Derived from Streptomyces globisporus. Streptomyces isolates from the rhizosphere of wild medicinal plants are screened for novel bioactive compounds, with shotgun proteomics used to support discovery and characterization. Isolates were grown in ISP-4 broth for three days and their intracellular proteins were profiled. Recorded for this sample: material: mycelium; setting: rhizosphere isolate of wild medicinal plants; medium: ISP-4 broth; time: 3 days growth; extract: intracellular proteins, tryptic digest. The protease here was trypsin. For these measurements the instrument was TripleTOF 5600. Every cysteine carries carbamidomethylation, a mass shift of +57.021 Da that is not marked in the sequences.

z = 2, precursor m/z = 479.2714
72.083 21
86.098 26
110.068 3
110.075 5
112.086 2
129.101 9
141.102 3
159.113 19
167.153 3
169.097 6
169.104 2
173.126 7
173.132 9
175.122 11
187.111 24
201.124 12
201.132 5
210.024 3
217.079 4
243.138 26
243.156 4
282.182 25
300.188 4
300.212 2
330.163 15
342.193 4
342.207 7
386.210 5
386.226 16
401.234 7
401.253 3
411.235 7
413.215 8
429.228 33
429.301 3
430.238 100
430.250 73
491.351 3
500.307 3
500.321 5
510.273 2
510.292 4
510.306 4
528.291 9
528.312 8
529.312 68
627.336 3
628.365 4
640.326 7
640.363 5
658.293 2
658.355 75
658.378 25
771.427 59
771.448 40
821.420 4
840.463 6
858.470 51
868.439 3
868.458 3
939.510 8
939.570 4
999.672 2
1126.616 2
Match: VSLEVPASR (secure, 99%)
Modifications: none
Formula: C41H72N12O14
Monoisotopic mass: 956.5291 Da
Bond coverage: 6 of 8
Residues whose order the peaks leave open: P6-S8
Ions assigned:
72.083 21 immonium V
86.098 26 immonium L/I
110.068 3 ?
110.075 5 ?
112.086 2 immonium R-NH3
129.101 9 ?
141.102 3 ?
159.113 19 a2
167.153 3 ?
169.097 6 b2-H2O
169.104 2 ?
173.126 7 ?
173.132 9 ?
175.122 11 y1
187.111 24 b2
201.124 12 internal-SL
201.132 5 ?
210.024 3 ?
217.079 4 ?
243.138 26 ?
243.156 4 ?
282.182 25 b3-H2O
300.188 4 b3
300.212 2 ?
330.163 15 ?
342.193 4 ?
342.207 7 internal-LEV
386.210 5 ?
386.226 16 y7²⁺
401.234 7 ?
401.253 3 ?
411.235 7 ?
413.215 8 y4-NH3
429.228 33 b4
429.301 3 ?
430.238 100 y4
430.250 73 ?
491.351 3 ?
500.307 3 a5
500.321 5 ?
510.273 2 ?
510.292 4 b5-H2O
510.306 4 ?
528.291 9 ?
528.312 8 b5
529.312 68 y5
627.336 3 ?
628.365 4 ?
640.326 7 ?
640.363 5 ?
658.293 2 ?
658.355 75 y6
658.378 25 ?
771.427 59 y7
771.448 40 ?
821.420 4 ?
840.463 6 y8-H2O
858.470 51 y8
868.439 3 ?
868.458 3 ?
939.510 8 ?
939.570 4 ?
999.672 2 ?
1126.616 2 ?